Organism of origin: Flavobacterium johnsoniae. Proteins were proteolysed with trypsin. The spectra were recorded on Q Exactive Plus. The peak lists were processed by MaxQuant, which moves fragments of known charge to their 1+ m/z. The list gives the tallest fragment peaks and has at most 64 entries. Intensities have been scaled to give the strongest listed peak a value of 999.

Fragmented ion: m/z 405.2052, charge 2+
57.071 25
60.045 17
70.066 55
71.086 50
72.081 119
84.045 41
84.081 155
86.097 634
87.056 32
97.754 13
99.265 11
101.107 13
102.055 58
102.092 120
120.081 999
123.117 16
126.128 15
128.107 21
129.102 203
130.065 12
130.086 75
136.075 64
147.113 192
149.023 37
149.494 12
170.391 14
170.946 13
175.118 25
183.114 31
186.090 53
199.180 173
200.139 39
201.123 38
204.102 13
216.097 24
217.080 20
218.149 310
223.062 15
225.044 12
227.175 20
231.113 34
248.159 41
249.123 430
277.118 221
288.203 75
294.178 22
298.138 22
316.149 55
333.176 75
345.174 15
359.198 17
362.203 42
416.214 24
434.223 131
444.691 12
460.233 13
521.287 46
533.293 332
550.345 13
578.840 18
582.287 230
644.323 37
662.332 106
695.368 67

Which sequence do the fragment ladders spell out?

Precursor m/z = 405.2052, charge = 2+, neutral mass = 808.396 Da.

y ions: C-terminus first, starting mass water plus a proton (19.018):
y1 147.113: +128.095 = K
y2 218.149: +71.036 = A
y3 333.176: +115.027 = D
y4 434.223: +101.047 = T
y5 533.293: +99.070 = V
y6 662.332: +129.039 = E
The whole peptide (MH+) lies 147.07 above the last y ion, matching F

FEVTDAK is the matched peptide, and its calculated mass is 808.397 Da.

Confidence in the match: very strong
Labelled peaks:
72.08  imm V
84.05  imm E-H2O
84.08  imm K-NH3
101.11  imm K
102.06  imm E
120.08  imm F
129.10  y1-H2O
130.09  y1-NH3
147.11  y1
200.14  y2-H2O
201.12  y2-NH3
217.08  int(TD)
218.15  y2
249.12  a2
277.12  b2
316.15  y3-NH3
333.18  y3
416.21  y4-H2O
434.22  y4
533.29  y5
644.32  y6-H2O
662.33  y6